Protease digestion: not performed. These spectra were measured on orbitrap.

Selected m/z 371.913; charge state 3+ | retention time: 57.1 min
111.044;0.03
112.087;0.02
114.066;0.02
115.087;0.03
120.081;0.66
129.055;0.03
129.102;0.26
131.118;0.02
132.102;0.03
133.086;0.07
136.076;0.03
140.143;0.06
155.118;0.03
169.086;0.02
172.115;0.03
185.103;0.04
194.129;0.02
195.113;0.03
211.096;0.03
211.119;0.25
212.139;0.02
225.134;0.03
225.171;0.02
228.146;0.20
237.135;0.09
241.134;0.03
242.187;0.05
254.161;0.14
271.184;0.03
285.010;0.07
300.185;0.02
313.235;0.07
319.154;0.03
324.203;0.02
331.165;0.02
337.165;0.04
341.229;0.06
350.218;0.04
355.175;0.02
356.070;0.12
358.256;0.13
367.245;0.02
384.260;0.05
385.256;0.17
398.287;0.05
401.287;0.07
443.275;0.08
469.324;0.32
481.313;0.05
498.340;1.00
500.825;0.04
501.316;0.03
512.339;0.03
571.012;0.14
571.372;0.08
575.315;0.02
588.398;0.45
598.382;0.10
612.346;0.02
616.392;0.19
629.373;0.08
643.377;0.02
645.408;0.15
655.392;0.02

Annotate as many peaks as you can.
* 132.102 = y1+
* 401.287 = y3+
* 498.340 = y4+
* 645.408 = y5+
* 228.146 = b2+
* 341.229 = b3+
* 469.324 = b4+
* 616.392 = b5+
* 384.260 = y3-NH3+
* 481.313 = y4-NH3+
* 211.119 = b2-NH3+
* 324.203 = b3-NH3+
* 598.382 = b5-H2O+
* 300.185 = b5-NH3++
* 313.235 = a3+
* 588.398 = a5+
* 242.187 = internal-LK
* 254.161 = internal-PR
* 367.245 = internal-PRL
* 398.287 = internal-RLK
* 112.087 = imm(R-NH3)
* 120.081 = imm(F)

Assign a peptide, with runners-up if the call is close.
ARLKFPRLL, probability 0.99